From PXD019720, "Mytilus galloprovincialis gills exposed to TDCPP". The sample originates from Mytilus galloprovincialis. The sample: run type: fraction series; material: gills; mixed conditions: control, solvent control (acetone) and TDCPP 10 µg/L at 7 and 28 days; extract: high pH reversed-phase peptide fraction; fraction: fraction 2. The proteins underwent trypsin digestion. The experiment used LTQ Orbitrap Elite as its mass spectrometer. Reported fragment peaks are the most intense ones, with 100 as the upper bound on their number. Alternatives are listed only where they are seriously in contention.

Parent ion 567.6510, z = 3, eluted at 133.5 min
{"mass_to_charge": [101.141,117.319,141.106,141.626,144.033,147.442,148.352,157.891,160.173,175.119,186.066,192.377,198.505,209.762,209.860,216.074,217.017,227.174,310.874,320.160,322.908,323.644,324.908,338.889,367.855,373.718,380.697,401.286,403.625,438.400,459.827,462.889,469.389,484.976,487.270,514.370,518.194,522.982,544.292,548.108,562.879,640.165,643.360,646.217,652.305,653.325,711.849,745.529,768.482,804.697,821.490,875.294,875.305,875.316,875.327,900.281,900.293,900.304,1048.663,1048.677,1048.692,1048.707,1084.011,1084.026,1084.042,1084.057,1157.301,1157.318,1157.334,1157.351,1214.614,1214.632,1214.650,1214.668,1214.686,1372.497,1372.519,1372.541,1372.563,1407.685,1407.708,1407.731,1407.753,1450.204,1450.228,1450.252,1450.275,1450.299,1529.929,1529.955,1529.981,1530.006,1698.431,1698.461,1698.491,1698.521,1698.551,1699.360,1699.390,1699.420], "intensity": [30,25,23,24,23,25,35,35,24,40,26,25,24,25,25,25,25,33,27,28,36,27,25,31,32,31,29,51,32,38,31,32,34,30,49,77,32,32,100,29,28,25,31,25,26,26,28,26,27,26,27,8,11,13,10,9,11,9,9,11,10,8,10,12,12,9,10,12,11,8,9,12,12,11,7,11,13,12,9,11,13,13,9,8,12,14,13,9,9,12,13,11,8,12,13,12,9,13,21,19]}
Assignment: (tmt)-EQGVTDNDVLLLR
How sure: very strong, 98%
Runners-up: none in contention
Modified residues: a TMT 6/10/11-plex tag on the N-terminus
Calculated mass: 1699.9308 Da
Intensity explained: 17%
Bond coverage: 6 of 12
Organism: Mytilus galloprovincialis
Observed mass: 1699.931 Da
Residues the ladder does not order: E1-Q2, T5-V9
Labelled peaks:
544.292: b3
514.370: y4
401.286: y3
487.270: b2
175.119: y1
643.360: b4
1214.668: y11